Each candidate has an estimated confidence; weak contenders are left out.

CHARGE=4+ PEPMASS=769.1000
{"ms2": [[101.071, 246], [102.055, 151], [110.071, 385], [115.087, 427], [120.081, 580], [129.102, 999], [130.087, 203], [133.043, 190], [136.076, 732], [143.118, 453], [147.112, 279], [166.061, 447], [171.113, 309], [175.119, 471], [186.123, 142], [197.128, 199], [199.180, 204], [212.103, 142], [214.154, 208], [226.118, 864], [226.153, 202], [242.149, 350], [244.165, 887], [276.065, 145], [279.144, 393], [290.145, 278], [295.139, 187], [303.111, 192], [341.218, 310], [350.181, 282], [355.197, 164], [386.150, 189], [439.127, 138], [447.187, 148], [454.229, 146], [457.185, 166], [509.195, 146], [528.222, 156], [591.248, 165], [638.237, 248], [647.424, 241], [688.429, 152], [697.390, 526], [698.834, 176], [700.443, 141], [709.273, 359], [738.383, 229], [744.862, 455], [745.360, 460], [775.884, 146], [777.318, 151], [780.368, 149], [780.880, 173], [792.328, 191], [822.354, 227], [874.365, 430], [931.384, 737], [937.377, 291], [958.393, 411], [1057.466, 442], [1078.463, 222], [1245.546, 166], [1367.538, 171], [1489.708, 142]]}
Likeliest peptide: KLYDYC(+57.02)DVPQ(+0.98)C(+57.02)AAPSFDC(+57.02)GKPQVEPK, probability 65%; alternatively KLYDYC(+57.02)DVPQC(+57.02)AAPSFDC(+57.02)GKPQVEPK as its M+1 isotope, probability 25%
The 1 Da shift has two readings: isotope or deamidation.
Protein's organism: Homo sapiens
Observed mass: 3072.371 Da
Ions assigned, assuming the first:
147.112  y_1
244.165  y_2
697.390  y_6
744.862  y_13++
780.368  y_14++
958.393  b_7
1057.466  b_8
129.102  y_1-H2O
130.087  y_1-NH3
226.153  y_2-H2O
355.197  y_3-H2O
303.111  internal C(+57.02)AA
439.127  internal DYC(+57.02)
447.187  internal PSFD
454.229  internal PQVE
101.071  imm. Q
102.055  imm. E
120.081  imm. F
133.043  imm. C(cam)
136.076  imm. Y
745.360  y_13++ iso1

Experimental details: Sampled organism(s): Homo sapiens. Experimental condition: material: peripheral blood mononuclear cells; treatment: inflammatory stimulation; extract: nuclear proteins; method: Q Exactive LC-MS/MS. Peptides were generated by digestion with trypsin. Ions fragmented via HCD.